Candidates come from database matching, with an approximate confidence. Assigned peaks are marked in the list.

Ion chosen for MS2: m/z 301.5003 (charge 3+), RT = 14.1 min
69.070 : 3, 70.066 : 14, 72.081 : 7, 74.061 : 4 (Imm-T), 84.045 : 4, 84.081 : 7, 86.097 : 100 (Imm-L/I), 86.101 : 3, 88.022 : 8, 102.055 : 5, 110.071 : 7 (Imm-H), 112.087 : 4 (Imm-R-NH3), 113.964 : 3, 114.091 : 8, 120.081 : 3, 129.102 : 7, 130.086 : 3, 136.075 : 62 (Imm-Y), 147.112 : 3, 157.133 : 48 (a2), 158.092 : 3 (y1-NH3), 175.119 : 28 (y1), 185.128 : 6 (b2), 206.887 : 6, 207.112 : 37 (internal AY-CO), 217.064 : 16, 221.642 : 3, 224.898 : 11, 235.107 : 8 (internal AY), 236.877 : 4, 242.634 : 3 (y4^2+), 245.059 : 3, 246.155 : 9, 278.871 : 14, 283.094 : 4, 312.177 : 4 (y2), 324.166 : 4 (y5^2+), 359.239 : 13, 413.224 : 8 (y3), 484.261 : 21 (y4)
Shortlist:
1. AIAYATHR, 0.99
Formula: C40H63N13O11
Calculated mass: 901.4770 Da
Error: +2.3 ppm
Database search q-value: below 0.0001
Protein match: Proteasome subunit beta type-8 (PSMB8, P28062)
Protein positions: 231-238

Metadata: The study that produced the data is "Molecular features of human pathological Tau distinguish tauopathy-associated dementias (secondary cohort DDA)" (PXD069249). Origin (species): Homo sapiens. Experimental condition: material: brain tissue, Brodmann area 39; extract: sarkosyl-insoluble fraction; clinical group: corticobasal degeneration. Proteolysis: trypsin. Which instrument and fragmentation? Q Exactive HF and HCD.